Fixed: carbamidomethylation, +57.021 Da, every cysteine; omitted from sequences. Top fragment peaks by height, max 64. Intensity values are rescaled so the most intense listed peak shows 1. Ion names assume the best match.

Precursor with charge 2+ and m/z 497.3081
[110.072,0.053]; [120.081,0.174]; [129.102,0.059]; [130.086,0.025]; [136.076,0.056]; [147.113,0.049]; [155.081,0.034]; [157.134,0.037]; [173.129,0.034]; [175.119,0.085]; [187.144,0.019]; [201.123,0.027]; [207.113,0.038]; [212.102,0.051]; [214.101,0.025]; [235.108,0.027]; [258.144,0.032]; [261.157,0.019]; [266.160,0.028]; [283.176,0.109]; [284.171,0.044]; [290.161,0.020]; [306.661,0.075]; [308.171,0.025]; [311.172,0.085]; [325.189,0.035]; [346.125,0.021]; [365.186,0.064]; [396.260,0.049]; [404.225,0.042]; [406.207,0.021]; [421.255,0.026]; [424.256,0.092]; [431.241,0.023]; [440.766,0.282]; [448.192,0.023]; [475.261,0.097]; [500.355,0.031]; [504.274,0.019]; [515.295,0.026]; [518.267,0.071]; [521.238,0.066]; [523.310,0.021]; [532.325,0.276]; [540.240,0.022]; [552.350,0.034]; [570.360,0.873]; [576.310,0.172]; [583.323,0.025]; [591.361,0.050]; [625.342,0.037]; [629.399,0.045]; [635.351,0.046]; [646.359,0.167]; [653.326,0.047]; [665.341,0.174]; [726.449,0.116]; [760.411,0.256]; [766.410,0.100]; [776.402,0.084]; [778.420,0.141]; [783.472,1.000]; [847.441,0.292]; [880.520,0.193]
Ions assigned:
147.113	y1 +K
570.360	y6
726.449	y8 +GV
783.472	y9 +G
880.520	y10 +P
440.766	y10 2+
325.189	b4
424.256	b5 +V
129.102	y1-H2O
130.086	y1-NH3
396.260	a5
155.081	PG internal
212.102	PGG internal
311.172	PGGV internal
Candidate: LPGGVPGLGVK [0.99]
Theoretical neutral mass: 992.6019 Da | Precursor mass error: -0.2 ppm | Bond coverage: 6 of 10 | Order not shown by the fragments: P6-V10

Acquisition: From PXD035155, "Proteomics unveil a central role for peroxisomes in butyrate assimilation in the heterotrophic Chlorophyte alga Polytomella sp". This one is from Polytomella sp. SAG 198.80. Conditions of this sample: strain: SAG 198.80; material: cells; medium: HBP medium with butyrate (1 gC/L); time: exponential growth phase. enzyme=trypsin. Spectra from Q Exactive HF.